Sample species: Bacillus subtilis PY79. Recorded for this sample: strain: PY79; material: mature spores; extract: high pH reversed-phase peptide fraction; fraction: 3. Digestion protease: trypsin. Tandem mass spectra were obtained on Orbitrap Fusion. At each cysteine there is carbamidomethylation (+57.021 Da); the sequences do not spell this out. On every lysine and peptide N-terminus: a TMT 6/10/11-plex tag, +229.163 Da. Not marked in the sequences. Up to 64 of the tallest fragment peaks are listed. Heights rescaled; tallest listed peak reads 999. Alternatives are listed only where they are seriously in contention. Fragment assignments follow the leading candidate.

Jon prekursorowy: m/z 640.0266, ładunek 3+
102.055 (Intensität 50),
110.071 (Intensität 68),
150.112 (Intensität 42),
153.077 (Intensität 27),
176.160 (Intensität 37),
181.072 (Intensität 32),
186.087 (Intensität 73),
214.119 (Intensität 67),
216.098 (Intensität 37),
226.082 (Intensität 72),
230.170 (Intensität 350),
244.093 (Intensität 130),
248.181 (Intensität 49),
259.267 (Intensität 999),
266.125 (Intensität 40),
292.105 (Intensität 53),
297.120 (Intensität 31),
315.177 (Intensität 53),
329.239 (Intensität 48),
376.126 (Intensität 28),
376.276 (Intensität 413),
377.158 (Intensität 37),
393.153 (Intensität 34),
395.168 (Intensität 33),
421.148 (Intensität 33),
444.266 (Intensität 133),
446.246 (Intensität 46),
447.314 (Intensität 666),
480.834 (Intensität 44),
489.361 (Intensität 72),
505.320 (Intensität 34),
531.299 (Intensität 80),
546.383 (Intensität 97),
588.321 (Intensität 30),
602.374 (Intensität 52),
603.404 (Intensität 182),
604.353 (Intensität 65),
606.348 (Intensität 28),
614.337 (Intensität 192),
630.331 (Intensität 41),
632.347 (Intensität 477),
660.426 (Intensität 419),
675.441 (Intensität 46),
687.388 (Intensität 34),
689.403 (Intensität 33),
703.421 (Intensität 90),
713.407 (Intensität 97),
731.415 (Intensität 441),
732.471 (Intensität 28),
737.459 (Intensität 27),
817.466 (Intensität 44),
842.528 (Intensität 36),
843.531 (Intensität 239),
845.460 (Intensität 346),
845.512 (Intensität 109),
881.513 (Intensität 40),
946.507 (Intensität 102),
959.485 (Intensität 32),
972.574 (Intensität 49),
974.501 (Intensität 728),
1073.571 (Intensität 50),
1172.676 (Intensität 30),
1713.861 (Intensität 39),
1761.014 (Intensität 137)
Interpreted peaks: {"E immonium": 102.06, "internal-NA": 186.09, "internal-VN": 214.12, "internal-NE-CO": 216.10, "internal-NE-H2O": 226.08, "intact tag": 230.17, "internal-NE": 244.09, "b1": 329.24, "y1": 376.28, "b2": 444.27, "y2": 447.31, "b3": 531.30, "y3": 546.38, "y4": 603.40, "a4": 604.35, "b4-H2O": 614.34, "b4": 632.35, "y5": 660.43, "a5": 703.42, "b5-H2O": 713.41, "b5": 731.42, "a6": 817.47, "b6": 845.46, "y7": 845.51, "a7": 946.51, "b7": 974.50, "b8": 1073.57}
Hits:
  VDSTVNEVNAGGVAK | almost certain, 99%
Molecular formula: C76[13C]8H142N20[15N]2O28
Protein match: D-3-phosphoglycerate dehydrogenase (serA, P35136)
Position in protein: 376-390
Species: Bacillus subtilis
Measured neutral mass: 1917.058 Da
Order not fixed by the main ion series: N9-A10